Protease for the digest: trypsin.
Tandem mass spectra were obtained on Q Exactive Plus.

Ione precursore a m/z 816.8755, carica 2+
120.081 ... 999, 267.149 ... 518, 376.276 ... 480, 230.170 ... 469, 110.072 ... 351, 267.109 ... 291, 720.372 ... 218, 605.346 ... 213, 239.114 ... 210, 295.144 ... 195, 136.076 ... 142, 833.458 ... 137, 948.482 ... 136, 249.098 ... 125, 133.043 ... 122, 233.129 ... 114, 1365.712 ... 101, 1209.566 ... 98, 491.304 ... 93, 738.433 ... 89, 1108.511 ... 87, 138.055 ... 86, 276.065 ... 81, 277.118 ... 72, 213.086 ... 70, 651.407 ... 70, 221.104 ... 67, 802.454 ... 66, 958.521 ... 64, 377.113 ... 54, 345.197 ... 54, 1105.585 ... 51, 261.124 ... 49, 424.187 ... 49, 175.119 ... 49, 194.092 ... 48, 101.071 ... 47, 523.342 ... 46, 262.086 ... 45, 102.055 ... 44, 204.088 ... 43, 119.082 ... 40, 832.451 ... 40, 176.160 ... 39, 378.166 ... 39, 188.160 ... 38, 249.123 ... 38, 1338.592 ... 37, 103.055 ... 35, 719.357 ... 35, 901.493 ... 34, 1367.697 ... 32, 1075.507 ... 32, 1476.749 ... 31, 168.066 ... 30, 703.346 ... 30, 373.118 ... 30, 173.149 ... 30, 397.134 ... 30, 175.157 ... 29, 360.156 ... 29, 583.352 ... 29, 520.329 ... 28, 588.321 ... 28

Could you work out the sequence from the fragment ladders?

The precursor ion (m/z 816.8755, charge 2+) has a neutral mass of 1631.736 Da.

y ladder (C-terminus first), start = water + proton (19.018):
y1 376.276: +357.258 = K(+229.16)
y2 491.304: +115.028 = D
y3 605.346: +114.042 = N
y4 720.372: +115.026 = D
y5 833.458: +113.086 = L/I
y6 948.482: +115.024 = D
y7 1108.511: +160.029 = C(+57.02)
y8 1209.566: +101.055 = T
y9 1338.592: +129.026 = E
From the last y ion to the whole peptide (MH+): 294.15 = maybe F + F

b fragments, read from the N-terminus, starting with one proton (1.007):
b2 295.144: +294.137 = maybe F + F
b3 424.187: +129.043 = E

Combined: [294.137]ETC[Carbamidomethyl]DLDNDK[TMT6plex]. These steps give only the mass of each gap. Read L as L or I.

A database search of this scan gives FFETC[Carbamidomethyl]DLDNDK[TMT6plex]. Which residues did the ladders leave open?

FF weighs 294.137, for the gap of 294.137.
Peptide mass: 1631.734 Da (calculated).

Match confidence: high
Fragment ions:
102.055 immonium E
120.081 immonium F
133.043 immonium C(cam)
230.170 intact tag
249.123 FE-CO internal
262.086 TC[Carbamidomethyl] internal
267.149 a2
276.065 C[Carbamidomethyl]D internal
277.118 FE internal
295.144 b2
360.156 FET-H2O internal
376.276 y1
377.113 TC[Carbamidomethyl]D internal
378.166 FET internal
424.187 b3
491.304 y2
588.321 y3-NH3
605.346 y3
703.346 y4-NH3
720.372 y4
833.458 y5
948.482 y6
1108.511 y7
1209.566 y8
1338.592 y9